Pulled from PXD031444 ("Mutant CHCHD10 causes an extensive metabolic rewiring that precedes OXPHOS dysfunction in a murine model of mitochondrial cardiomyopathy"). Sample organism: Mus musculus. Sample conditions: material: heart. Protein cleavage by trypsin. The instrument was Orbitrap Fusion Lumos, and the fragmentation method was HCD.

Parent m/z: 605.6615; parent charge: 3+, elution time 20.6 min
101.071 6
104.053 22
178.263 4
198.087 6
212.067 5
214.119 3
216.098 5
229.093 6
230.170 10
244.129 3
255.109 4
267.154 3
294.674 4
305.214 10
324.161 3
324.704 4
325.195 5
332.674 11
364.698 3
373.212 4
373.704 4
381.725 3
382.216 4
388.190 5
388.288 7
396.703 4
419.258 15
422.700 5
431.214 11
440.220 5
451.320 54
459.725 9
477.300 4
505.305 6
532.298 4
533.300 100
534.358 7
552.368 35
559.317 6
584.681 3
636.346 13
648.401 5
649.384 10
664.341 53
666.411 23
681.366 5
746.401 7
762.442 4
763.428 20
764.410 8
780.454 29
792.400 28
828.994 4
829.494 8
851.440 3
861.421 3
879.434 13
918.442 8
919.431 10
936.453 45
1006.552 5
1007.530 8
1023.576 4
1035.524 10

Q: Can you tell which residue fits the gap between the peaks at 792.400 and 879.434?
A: The residue mass of serine (S) is 87.032, which matches the gap of 87.034.

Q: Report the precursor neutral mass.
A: Taking the proton mass 1.00728 off the m/z and then multiplying by 3 gives 1813.963 Da.

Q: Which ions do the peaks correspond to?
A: y1 451.320, y2 552.368, y3 666.411, y4 780.454, y7 1023.576, b1 419.258, b2 533.300, b3 664.341, b4 792.400, b5 879.434, b6 936.453, b7 1035.524, y2-H2O 534.358, y3-H2O 648.401, y3-NH3 649.384, y3-H2O²⁺ 324.704, y3-NH3²⁺ 325.195, y4-H2O 762.442, y4-NH3 763.428, y4-H2O²⁺ 381.725, y4-NH3²⁺ 382.216, y7-NH3 1006.552, b5-H2O 861.421, b6-H2O 918.442, b6-NH3 919.431, a2 505.305, a3 636.346, a4 764.410, a5 851.440, a7 1007.530, int. QS-H2O 198.087, int. VN 214.119, int. QS 216.098, int. NN 229.093, int. SGV 244.129, imm(Q) 101.071, imm(M) 104.053, whole tag 305.214

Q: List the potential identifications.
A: [TMTpro]-NNMQSGVNNTK[TMTpro]
Est. probability: 99%

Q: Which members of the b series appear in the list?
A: b1, b2, b3, b4, b5, b6 and b7.

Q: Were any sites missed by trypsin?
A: None.